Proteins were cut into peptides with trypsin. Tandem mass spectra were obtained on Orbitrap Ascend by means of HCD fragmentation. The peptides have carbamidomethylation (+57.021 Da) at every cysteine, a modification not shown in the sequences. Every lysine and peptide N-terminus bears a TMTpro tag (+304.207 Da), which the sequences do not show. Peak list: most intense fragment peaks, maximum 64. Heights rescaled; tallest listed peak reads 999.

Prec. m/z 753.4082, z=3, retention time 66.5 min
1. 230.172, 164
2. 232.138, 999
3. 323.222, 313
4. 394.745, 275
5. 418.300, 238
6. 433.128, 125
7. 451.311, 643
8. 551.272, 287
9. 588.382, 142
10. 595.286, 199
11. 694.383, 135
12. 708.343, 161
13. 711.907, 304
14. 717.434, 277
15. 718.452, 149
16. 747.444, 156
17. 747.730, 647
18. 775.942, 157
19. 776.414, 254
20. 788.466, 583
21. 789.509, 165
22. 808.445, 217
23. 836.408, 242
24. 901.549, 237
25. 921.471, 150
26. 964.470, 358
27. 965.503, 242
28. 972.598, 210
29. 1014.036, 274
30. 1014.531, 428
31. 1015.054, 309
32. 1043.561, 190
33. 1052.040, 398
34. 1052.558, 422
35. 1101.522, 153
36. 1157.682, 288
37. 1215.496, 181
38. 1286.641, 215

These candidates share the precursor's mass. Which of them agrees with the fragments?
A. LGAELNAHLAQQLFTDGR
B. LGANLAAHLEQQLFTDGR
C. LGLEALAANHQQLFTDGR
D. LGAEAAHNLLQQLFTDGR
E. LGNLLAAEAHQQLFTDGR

C; LGLEALAANHQQLFTDGR. How many b and y ions match? 7 for A, 7 for B, 13 for C, 7 for D and 10 for E.

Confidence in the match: 99%
Annotation: 232.14 [y2 +GR]; 595.29 [y5 +FTD]; 836.41 [y7 +QL]; 964.47 [y8 +Q]; 1101.52 [y9 +H]; 551.27 [y9²⁺]; 1286.64 [y11 +AN]; 418.30 [b1 +L]; 717.43 [b4 +GLE]; 788.47 [b5 +A]; 901.55 [b6 +L]; 972.60 [b7 +A]; 1157.68 [b9 +AN]; 711.91 [b11²⁺ +HQ]; 775.94 [b12²⁺ +Q]; 1014.04 [b16²⁺]; 747.73 [precursor-NH3³⁺]; 1014.53 [b16²⁺+i]